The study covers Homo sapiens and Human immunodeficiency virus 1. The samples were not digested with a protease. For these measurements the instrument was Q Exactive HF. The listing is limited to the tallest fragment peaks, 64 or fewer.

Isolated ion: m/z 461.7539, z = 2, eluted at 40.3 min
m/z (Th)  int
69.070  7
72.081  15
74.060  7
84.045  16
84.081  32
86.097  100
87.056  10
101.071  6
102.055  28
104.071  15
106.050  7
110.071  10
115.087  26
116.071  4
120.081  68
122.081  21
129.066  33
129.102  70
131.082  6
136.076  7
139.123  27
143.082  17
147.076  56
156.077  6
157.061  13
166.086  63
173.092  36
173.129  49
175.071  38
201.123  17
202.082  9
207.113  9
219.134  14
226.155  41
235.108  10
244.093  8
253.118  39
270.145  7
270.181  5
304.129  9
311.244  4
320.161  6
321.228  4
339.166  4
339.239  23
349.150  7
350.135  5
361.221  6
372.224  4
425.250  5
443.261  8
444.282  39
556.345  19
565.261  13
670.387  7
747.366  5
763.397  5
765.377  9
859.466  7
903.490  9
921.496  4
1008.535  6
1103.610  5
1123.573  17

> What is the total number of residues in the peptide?
9 residues.

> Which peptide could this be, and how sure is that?
1. AAKTALNSF 99%

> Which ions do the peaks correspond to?
- imm T, 74.060
- imm K-NH3, 84.081
- imm L/I, 86.097
- imm N, 87.056
- a2, 115.087
- imm F, 120.081
- b2, 143.082
- y1, 166.086
- y2-H2O, 235.108
- y2, 253.118
- y3-H2O, 349.150
- y3-NH3, 350.135
- b4, 372.224
- b5-H2O, 425.250
- b5, 443.261
- b6, 556.345
- b7, 670.387
- y7-NH3, 763.397

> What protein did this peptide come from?
Ribosome quality control complex subunit NEMF (NEMF, O60524, Homo sapiens), residues 1025 to 1033.